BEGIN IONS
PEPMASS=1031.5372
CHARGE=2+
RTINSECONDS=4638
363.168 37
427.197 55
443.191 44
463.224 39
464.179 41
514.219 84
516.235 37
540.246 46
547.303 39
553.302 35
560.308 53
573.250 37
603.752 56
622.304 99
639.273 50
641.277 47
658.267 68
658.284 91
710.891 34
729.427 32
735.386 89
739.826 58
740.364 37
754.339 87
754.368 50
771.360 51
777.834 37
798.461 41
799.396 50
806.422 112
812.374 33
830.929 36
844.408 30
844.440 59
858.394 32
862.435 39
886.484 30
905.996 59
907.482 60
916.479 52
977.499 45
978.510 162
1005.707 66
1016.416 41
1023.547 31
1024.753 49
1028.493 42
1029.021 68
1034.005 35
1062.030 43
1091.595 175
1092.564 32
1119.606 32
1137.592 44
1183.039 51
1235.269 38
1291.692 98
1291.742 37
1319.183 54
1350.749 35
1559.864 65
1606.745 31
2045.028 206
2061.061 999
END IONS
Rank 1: NVENGGSLSIIATALTETGSK (0.99)
PTMs: none; Monoisotopic mass: 2061.0590 Da; Precursor mass error: +0.4 ppm; Backbone bonds with an ion: 10 of 20; Protein's organism: Flavobacterium johnsoniae; Stretches of unproven order: N1-G5, G6-S7, T16-K21
Annotated peaks: 514.219 is b_5 | 622.304 is y_6 | 658.284 is b_7 | 735.386 is y_7 | 754.339 is b_8-NH3 | 771.360 is b_8 | 806.422 is y_8 | 858.394 is b_9 | 907.482 is y_9 | 916.479 is y_19-NH3++ | 978.510 is y_10 | 1091.595 is y_11 | 1137.592 is b_12-H2O | 1291.692 is y_13

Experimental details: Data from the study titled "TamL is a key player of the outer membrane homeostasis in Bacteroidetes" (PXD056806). Species of origin: Flavobacterium johnsoniae. The sample: medium: CYE medium. Digestion of the proteins employed trypsin. Acquired on timsTOF Pro.